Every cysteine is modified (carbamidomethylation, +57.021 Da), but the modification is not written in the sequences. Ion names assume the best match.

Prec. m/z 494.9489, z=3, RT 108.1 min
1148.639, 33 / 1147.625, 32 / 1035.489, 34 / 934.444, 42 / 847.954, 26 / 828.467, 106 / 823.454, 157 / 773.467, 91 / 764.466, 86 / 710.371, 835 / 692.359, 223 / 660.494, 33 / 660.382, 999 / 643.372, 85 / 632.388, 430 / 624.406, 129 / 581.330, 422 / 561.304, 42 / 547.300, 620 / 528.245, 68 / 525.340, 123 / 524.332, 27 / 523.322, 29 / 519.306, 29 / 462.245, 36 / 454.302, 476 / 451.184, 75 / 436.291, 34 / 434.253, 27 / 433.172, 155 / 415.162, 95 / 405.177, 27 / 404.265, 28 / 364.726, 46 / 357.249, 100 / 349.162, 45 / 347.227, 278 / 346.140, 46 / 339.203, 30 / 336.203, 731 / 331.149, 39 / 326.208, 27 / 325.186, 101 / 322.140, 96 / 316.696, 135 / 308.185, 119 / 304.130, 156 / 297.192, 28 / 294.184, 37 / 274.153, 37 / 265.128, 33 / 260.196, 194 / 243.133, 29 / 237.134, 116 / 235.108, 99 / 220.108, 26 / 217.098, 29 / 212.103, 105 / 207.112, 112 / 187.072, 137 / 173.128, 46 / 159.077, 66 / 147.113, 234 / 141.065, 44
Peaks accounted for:
147.113,y1
260.196,y2
347.227,y3
581.330,y5
710.371,y6
823.454,y7
1147.625,y10
336.203,b3
547.300,b5
274.153,b5++
660.382,b6
773.467,b7
692.359,y6-H2O
519.306,a5
632.388,a6
207.112,internal SF-CO
212.103,internal PN
217.098,internal SF-H2O
235.108,internal SF
237.134,internal VH
243.133,internal LE
304.130,internal SFS-H2O
322.140,internal SFS
325.186,internal PNL
349.162,internal HPN
451.184,internal ESFS
462.245,internal HPNL
1148.639,y10 M+1
Assignment: VVHPNLLESFSLK (confident)
PTMs: none | Calculated mass: 1481.8242 Da | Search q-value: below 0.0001 | Taxon: Bdellovibrio bacteriovorus | Observed mass: 1481.825 Da | Order not shown by the fragments: V1-H3, P4-N5, S9-F10

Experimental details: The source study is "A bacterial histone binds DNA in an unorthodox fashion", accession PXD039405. Experimental condition: organism: Bdellovibrio bacteriovorus; material: cells; extract: whole cell extract; method: Q Exactive, HCD, 120 min gradient. Cleavage enzyme: trypsin. Fragmentation used: HCD.